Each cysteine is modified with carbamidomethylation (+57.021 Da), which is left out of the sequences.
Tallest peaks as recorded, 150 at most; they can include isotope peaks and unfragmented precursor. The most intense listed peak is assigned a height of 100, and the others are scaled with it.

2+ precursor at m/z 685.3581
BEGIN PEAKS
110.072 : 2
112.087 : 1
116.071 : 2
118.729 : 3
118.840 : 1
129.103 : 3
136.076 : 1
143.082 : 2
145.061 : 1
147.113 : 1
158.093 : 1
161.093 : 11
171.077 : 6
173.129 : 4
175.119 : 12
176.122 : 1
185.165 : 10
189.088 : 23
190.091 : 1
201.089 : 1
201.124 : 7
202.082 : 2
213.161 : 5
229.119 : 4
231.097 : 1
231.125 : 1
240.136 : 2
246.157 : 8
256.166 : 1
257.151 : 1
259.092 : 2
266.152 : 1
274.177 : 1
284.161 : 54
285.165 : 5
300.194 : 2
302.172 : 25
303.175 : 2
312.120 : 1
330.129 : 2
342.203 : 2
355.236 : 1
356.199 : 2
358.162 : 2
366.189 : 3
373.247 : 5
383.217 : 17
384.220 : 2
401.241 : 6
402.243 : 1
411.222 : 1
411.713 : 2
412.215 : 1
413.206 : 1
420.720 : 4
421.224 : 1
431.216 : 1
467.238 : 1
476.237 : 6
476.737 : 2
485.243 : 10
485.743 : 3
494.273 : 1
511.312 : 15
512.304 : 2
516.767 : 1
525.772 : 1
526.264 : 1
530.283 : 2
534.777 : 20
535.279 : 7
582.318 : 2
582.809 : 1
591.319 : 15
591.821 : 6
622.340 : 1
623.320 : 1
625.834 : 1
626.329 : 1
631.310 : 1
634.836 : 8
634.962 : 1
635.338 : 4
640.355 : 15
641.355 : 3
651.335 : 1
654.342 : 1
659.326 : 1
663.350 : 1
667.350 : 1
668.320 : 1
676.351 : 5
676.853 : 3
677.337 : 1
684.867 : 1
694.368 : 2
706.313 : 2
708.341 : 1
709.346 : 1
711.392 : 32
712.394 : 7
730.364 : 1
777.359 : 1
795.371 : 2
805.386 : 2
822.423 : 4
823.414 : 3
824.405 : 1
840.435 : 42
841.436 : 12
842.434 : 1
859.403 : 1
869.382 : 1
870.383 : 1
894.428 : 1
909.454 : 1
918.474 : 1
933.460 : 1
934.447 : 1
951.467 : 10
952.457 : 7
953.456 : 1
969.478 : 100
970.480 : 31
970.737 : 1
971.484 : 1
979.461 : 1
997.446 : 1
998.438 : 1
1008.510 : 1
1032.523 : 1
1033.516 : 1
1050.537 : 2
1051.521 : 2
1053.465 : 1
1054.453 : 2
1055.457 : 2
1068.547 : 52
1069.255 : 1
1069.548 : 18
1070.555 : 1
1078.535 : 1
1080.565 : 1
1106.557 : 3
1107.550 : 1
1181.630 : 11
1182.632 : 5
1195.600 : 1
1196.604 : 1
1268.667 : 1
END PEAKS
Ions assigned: 175.119 y1, 246.157 y2, 383.217 y3, 511.312 y4, 640.355 y5, 711.392 y6, 356.199 y6++, 840.435 y7, 420.720 y7++, 969.478 y8, 485.243 y8++, 1068.547 y9, 534.777 y9++, 1181.630 y10, 591.319 y10++, 1268.667 y11, 634.836 y11++, 189.088 b2, 302.172 b3, 401.241 b4, 530.283 b5, 659.326 b6, 730.364 b7, 859.403 b8, 1195.600 b11, 158.093 y1-NH3, 366.189 y3-NH3, 622.340 y5-H2O, 694.368 y6-NH3, 822.423 y7-H2O, 823.414 y7-NH3, 411.713 y7-H2O++, 951.467 y8-H2O, 952.457 y8-NH3, 476.237 y8-H2O++, 1050.537 y9-H2O, 1051.521 y9-NH3, 525.772 y9-H2O++, 526.264 y9-NH3++, 582.318 y10-H2O++, 582.809 y10-NH3++, 625.834 y11-H2O++, 171.077 b2-H2O, 284.161 b3-H2O, 1106.557 b10-H2O, 161.093 a2, 274.177 a3, 373.247 a4, 676.351 parent-H2O++, 173.129 internal SL-CO, 185.165 internal LV-CO, 201.089 internal EA, 201.124 internal SL, 213.161 internal LV, 229.119 internal VE, 231.097 internal EE-CO, 259.092 internal EE, 300.194 internal SLV, 312.120 internal EEA-H2O, 330.129 internal EEA, 342.203 internal LVE, 358.162 internal VEE, 110.072 imm. H, 112.087 imm. R-NH3, 176.122 y1 isotope, 190.091 b2 isotope, 285.165 b3-H2O isotope, 303.175 b3 isotope, 384.220 y3 isotope, 402.243 b4 isotope, 412.215 y7-H2O++ isotope, 421.224 y7++ isotope, 476.737 y8-H2O++ isotope, 485.743 y8++ isotope, 535.279 y9++ isotope, 591.821 y10++ isotope, 635.338 y11++ isotope, 641.355 y5 isotope, 676.853 parent-H2O++ isotope, 712.394 y6 isotope, 841.436 y7 isotope, 842.434 y7 2nd isotope, 953.456 y8-NH3 isotope, 970.480 y8 isotope, 971.484 y8 2nd isotope, 1069.548 y9 isotope, 1070.555 y9 2nd isotope, 1182.632 y10 isotope, 1196.604 b11 isotope
Leading candidate: TSLVEEAEKHAR (99%)
Modified residues: none
Elemental formula: C57H96N18O21
Precursor mass error: +1.4 ppm
Cleavages seen: 11 of 11
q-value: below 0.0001
Protein: Laminin subunit alpha-3 (LAMA3, Q16787)
Residues: 2136-2147
Species: Homo sapiens
Observed mass: 1368.702 Da

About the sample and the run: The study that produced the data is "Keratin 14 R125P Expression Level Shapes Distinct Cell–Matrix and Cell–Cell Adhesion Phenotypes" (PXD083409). The biological material was derived from Homo sapiens. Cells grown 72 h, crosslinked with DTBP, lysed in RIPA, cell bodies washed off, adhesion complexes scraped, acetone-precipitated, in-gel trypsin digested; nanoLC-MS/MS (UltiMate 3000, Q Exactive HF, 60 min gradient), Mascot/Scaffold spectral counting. Sample conditions: material: integrin adhesion complexes from keratinocytes; time: 72 h culture; extract: DTBP-crosslinked integrin adhesion complex isolation, in-gel trypsin digestion. Protease: trypsin. Instrument = Q Exactive HF.